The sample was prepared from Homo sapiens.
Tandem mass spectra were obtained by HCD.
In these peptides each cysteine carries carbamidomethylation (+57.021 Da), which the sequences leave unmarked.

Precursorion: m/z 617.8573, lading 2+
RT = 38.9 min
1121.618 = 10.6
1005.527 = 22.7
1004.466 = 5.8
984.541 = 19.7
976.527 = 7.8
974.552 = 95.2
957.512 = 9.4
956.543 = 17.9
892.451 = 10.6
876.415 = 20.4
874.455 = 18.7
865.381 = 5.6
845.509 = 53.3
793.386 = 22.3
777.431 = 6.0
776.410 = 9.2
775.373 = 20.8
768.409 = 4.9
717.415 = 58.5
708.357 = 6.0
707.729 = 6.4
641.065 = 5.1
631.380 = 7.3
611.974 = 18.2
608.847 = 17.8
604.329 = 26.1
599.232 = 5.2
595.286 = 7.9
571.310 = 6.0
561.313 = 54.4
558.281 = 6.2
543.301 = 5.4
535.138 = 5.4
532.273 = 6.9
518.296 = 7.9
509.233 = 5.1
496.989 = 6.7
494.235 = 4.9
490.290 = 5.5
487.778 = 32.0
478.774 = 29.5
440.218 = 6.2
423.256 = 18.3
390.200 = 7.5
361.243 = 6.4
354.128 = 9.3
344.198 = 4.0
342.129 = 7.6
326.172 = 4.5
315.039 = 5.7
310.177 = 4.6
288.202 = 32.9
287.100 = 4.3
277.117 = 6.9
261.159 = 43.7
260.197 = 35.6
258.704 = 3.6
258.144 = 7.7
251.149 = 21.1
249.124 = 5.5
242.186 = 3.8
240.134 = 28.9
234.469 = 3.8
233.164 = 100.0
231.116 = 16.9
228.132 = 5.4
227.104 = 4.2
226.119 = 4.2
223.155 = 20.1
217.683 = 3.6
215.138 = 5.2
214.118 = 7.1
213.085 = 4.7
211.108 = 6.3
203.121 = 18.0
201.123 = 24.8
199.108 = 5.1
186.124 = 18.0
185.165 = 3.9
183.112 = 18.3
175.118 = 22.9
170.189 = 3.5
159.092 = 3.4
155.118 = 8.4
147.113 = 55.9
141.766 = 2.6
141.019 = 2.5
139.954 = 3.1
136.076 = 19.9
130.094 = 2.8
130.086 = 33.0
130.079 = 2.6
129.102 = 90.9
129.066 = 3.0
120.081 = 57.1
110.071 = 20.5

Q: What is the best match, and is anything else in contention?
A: LFQ(deam)QVKETIK
Confidence: firm

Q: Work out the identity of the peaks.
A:
* 120.081 = Imm-F
* 129.102 = y1-H2O
* 130.086 = y1-NH3
* 147.113 = y1
* 215.138 = int. TI
* 228.132 = int. QV
* 233.164 = a2
* 240.134 = int. KE-H2O
* 242.186 = y2-H2O
* 249.124 = int. FQ(deam)-CO
* 258.144 = int. KE
* 260.197 = y2
* 261.159 = b2
* 277.117 = int. FQ(deam)
* 361.243 = y3
* 390.200 = b3
* 423.256 = y7^2+
* 478.774 = y8-H2O^2+
* 487.778 = y8^2+
* 490.290 = y4
* 561.313 = y9^2+
* 608.847 = p-H2O^2+
* 845.509 = y7
* 956.543 = y8-H2O
* 974.552 = y8
* 1121.618 = y9

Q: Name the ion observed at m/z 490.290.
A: The peak at m/z 490.290 is y4: the last 4 residues (ETIK), charge 1+.

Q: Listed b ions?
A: b2 and b3.